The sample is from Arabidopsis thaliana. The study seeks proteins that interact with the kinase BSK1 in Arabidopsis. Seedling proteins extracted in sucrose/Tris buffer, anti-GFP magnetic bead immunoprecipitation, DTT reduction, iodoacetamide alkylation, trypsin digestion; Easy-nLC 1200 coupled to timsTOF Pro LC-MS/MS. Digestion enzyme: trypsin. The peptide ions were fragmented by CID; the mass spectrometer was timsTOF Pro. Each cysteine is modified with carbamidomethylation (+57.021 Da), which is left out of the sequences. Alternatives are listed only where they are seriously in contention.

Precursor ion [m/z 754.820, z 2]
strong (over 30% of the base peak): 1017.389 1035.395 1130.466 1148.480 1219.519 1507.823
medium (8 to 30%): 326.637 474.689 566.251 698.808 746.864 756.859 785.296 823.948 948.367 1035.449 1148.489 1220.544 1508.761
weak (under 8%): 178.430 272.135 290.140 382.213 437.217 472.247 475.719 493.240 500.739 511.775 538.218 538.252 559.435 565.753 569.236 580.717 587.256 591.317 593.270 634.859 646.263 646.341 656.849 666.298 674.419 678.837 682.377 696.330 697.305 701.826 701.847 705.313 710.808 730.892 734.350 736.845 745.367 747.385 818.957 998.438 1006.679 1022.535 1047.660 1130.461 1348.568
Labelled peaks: {"290.140": "y3", "785.296": "b7", "948.367": "b8", "474.689": "b8^2", "1035.395": "b9", "1148.480": "b10", "1219.519": "b11", "1348.568": "b12", "1017.389": "b9-H2O", "1130.461": "b10-H2O"}
Peptide matches: {"HMNADTDYSIAEAA": "85%", "none of these": "15%"}
PTMs: none; Theoretical neutral mass: 1507.6249 Da; Explained intensity: 42%; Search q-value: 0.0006; Source protein: Maltose/maltodextrin-binding periplasmic protein (malE, P0AEX9); Protein positions: 229-242; Measured neutral mass: 1507.625 Da; Order not fixed by the main ion series: H1-D7